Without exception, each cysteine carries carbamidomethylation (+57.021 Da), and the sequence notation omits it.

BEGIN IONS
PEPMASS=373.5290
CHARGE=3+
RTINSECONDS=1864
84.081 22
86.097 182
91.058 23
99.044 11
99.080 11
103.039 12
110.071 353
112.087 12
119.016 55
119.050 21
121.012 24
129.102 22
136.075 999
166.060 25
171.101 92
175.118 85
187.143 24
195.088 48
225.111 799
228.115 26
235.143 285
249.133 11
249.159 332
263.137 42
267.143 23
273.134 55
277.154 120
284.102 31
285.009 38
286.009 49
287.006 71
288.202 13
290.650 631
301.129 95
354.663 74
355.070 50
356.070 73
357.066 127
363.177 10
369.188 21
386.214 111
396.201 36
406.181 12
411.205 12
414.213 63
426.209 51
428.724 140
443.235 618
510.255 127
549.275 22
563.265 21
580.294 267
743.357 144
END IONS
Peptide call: VYLYHGPNR
Certainty: 99%
Not ruled out: n/a
Molecular formula: C52H75N15O13
Monoisotopic mass: 1117.5669 Da
Intensity explained: 73%
Assignments: 86.097 (immonium L/I); 110.071 (immonium H); 112.087 (immonium R-NH3); 136.075 (immonium Y); 175.118 (y1); 195.088 (int HG); 235.143 (a2); 249.159 (int YL-CO); 263.137 (b2); 273.134 (int YH-CO); 277.154 (int YL); 290.650 (y5++); 301.129 (int YH); 369.188 (y3-NH3); 386.214 (y3); 406.181 (int HGPN); 414.213 (int LYH); 426.209 (y4-NH3); 428.724 (y7++); 443.235 (y4); 510.255 (y8++); 563.265 (y5-NH3); 580.294 (y5); 743.357 (y6)

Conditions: Species of origin: Homo sapiens. Sample conditions: strain: SNU175. Proteins were digested with trypsin. Fragmentation technique: HCD.